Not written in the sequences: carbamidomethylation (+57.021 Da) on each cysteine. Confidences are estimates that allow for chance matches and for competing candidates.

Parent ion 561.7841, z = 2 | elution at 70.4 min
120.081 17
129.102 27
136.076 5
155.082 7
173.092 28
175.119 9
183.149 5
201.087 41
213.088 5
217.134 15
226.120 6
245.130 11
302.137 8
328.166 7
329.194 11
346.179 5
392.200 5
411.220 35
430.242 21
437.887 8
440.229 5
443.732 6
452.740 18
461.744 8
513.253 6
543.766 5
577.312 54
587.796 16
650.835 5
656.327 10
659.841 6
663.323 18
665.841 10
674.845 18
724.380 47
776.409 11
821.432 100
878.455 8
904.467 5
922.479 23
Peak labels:
175.12: y1
329.19: y3
430.24: y4
577.31: y5
724.38: y6
821.43: y7
411.22: y7++
922.48: y8
461.74: y8++
201.09: b2
302.14: b3
904.47: y8-H2O
452.74: y8-H2O++
173.09: a2
155.08: internal GP
217.13: internal PF-CO
245.13: internal PF
328.17: internal TPF-H2O
346.18: internal TPF
392.20: internal PFF
120.08: Imm-F
Peptide: AETPFFTGPR
ID confidence: 99%
Not ruled out: none
PTMs: none
Elemental formula: C52H75N13O15
Precursor error: +2.7 ppm
Explained intensity: 73%
Backbone bonds with an ion: 7 of 9

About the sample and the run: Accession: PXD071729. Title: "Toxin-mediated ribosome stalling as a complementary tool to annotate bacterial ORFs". The biological material was derived from Mycobacterium tuberculosis H37Rv. Digest: trypsin. Source instrument: Orbitrap Eclipse.